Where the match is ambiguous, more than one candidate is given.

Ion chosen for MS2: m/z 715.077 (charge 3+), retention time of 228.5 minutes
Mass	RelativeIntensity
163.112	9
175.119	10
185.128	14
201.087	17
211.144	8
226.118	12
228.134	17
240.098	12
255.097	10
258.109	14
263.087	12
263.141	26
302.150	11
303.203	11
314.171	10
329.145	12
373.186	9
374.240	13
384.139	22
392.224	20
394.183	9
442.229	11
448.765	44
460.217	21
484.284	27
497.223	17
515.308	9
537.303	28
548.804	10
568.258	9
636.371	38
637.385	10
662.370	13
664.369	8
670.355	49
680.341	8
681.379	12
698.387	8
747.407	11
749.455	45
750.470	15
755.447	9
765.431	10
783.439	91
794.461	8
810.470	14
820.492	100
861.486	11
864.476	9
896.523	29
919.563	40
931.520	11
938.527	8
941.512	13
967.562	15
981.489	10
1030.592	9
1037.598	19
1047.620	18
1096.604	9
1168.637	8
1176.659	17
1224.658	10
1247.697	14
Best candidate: PQFSPLILAEQVAIVYAGVK
Est. probability: 99%
PTMs: none
Chemical formula: C102H163N23O27
Theoretical neutral mass: 2142.2089 Da
Cleavages seen: 15 of 19
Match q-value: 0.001
Explained peaks: int(LA) at 185.128 | int(AE) at 201.087 | int(PL) at 211.144 | b2 at 226.118 | int(QV) at 228.134 | int(EQ-H2O) at 240.098 | int(EQ) at 258.109 | y3 at 303.203 | int(LAE) at 314.171 | int(AEQ) at 329.145 | b3 at 373.186 | y4 at 374.240 | int(LAEQ) at 442.229 | b4 at 460.217 | y5 at 537.303 | y6 at 636.371 | b6 at 670.355 | y7 at 749.455 | a7 at 755.447 | b7-H2O at 765.431 | b7 at 783.439 | y8 at 820.492 | b8 at 896.523 | y9 at 919.563 | b9 at 967.562 | y10-NH3 at 1030.592 | y10 at 1047.620 | b10 at 1096.604 | y11 at 1176.659 | b11 at 1224.658 | y12 at 1247.697

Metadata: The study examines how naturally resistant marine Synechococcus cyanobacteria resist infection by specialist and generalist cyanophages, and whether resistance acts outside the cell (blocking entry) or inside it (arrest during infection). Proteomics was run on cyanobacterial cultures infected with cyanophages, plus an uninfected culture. Conditions of this sample: organism: Synechococcus; treatment: uninfected. The digest was prepared with trypsin. The mass spectrometer used was Q Exactive, with HCD as the fragmentation method.